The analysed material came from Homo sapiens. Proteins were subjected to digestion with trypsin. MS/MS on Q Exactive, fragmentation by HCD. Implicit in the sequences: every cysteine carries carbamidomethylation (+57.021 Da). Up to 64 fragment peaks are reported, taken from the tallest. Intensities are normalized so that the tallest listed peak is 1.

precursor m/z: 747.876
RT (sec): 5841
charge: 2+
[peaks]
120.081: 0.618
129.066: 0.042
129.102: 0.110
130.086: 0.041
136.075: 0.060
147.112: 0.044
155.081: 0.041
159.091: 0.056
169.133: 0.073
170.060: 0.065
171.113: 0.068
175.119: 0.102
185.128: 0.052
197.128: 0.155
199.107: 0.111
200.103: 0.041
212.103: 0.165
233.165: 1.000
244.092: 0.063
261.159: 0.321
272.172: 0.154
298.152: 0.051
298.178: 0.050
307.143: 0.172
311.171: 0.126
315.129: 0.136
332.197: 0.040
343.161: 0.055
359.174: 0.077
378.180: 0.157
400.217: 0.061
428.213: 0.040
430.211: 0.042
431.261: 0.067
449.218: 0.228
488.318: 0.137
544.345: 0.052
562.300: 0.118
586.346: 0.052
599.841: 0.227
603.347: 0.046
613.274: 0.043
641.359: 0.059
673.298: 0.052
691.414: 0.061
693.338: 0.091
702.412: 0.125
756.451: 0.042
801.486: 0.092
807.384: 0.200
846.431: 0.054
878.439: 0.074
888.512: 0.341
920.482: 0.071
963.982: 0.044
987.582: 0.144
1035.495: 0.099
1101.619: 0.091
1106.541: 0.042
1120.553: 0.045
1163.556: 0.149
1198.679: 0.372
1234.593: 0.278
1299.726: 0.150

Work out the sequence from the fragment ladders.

Taking the precursor at m/z 747.876 with its charge of 2+, we get a neutral mass of 1493.737 Da.

Start at 19.018 (water plus a proton) and follow the y series from the C-terminus:
y1 147.112: +128.094 = K
y2 307.143: +160.031 = C(+57.02)
y3 378.180: +71.037 = A
y4 449.218: +71.038 = A
y5 562.300: +113.082 = L/I
y6 693.338: +131.038 = M
y7 807.384: +114.046 = N
y9 1035.495: +228.111 = perhaps D + L/I, or E + V, or M + P (order unknown)
y10 1106.541: +71.046 = A
y11 1163.556: +57.015 = G
y12 1234.593: +71.037 = A
Step from the last y ion to MH+: 260.15 = perhaps F + L/I (order unknown)

b series read N-terminus first; origin at a proton (1.007):
b2 261.159: +260.152 = perhaps F + L/I (order unknown)
b3 332.197: +71.038 = A

From these steps alone: [260.152]AGA[228.111]NMLAACK. I and L are not distinguished.

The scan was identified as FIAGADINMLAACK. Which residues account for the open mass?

260.152: FI, 260.152 by calculation
228.111: DI, 228.111 by calculation
The peptide's calculated mass is 1493.737 Da.

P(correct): 99%
Identified fragments: 120.081 imm. F, 129.066 internal AG, 129.102 y1-H2O, 130.086 y1-NH3, 147.112 y1, 185.128 internal IA, 200.103 internal AGA, 233.165 a2, 244.092 internal GAD, 261.159 b2, 307.143 y2, 315.129 internal AGAD, 332.197 b3, 343.161 internal DIN, 359.174 internal INM, 378.180 y3, 430.211 internal NMLA, 449.218 y4, 562.300 y5, 693.338 y6, 807.384 y7, 1035.495 y9, 1106.541 y10, 1163.556 y11, 1234.593 y12